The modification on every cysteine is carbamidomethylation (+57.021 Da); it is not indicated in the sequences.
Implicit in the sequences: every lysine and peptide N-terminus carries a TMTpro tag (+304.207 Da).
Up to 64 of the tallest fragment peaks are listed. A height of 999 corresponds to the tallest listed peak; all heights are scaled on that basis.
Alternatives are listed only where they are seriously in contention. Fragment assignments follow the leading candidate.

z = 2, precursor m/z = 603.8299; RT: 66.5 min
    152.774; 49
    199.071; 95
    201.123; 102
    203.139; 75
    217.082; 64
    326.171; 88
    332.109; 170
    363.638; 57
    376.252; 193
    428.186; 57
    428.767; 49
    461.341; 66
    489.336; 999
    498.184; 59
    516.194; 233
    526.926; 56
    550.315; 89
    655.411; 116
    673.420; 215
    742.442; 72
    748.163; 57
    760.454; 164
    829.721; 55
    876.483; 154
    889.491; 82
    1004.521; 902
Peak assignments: 203.139 = y2 +LA, 376.252 = b1 +A, 489.336 = b2 +L, 673.420 = b4 +PS, 760.454 = b5 +S, 889.491 = b6 +E, 1004.521 = b7 +D, 655.411 = b4-H2O, 742.442 = b5-H2O, 461.341 = a2, 199.071 = int(SE-H2O), 217.082 = int(SE), 332.109 = int(SED), 516.194 = int(PSSED)
Putative peptide: ALPSSEDLA
Estimated confidence: 0.99
Modifications: only the fixed ones; Formula: C46[13C]7H88N10[15N]2O19; Monoisotopic mass: 1205.6464 Da; Precursor mass error: -1.0 ppm; Matched intensity: 80%; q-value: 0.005; Measured neutral mass: 1205.645 Da; Specificity: one end was not made by the enzyme

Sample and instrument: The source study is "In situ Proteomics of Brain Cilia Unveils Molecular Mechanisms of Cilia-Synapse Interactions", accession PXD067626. The sample analysed here came from Mus musculus. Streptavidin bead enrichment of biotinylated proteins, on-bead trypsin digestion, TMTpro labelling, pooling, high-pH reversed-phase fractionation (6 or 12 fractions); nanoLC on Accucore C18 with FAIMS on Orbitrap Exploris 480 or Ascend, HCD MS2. Experimental condition: extract: streptavidin-enriched biotinylated proteins; fraction: fraction 12. Peptides were produced with trypsin as the protease. Method used for fragmentation: HCD.